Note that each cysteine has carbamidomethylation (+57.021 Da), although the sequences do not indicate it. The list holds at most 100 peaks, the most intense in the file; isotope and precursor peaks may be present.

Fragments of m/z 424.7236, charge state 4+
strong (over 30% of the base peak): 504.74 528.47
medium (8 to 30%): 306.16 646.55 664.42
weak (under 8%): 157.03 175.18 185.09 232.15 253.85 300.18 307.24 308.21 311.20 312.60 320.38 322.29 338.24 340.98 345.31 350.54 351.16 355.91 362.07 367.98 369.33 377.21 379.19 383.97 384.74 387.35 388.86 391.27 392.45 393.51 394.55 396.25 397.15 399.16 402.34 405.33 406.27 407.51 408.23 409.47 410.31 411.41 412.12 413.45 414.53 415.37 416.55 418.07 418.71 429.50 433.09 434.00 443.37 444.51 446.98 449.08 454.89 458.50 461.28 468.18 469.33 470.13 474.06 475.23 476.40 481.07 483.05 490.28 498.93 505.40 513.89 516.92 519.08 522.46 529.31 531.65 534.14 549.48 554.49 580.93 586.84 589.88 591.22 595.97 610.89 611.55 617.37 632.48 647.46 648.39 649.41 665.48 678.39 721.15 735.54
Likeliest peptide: LAALHELHYGDAVMR
Est. probability: 0.90
Calculated mass: 1694.8563 Da | Error: +5.3 ppm | Cleavages seen: 8 of 14 | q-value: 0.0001 | From protein: Uncharacterized protein (Tb10.70.3940, Q38BP8) | Measured neutral mass: 1694.865 Da | Residues whose order the peaks leave open: A3-L4, E6-H8, Y9-D11, M14-R15
Assigned peaks: 185.09 = b2+; 306.16 = y2+; 369.33 = b4+; 405.33 = y3+; 406.27 = y7++; 504.74 = y13+++; 528.47 = y14+++; 595.97 = y10++; 610.89 = b11++; 646.55 = b12++; 664.42 = y11++

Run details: The material is from Trypanosoma brucei brucei TREU927. Experimental condition: strain: TREU927; material: affinity-purified mitoribosomal small subunit assembly intermediate. The enzyme used for digestion was trypsin. Tandem mass spectra were obtained on LTQ Orbitrap Elite. Low-resolution MS/MS; allow 0.5 m/z on fragment masses.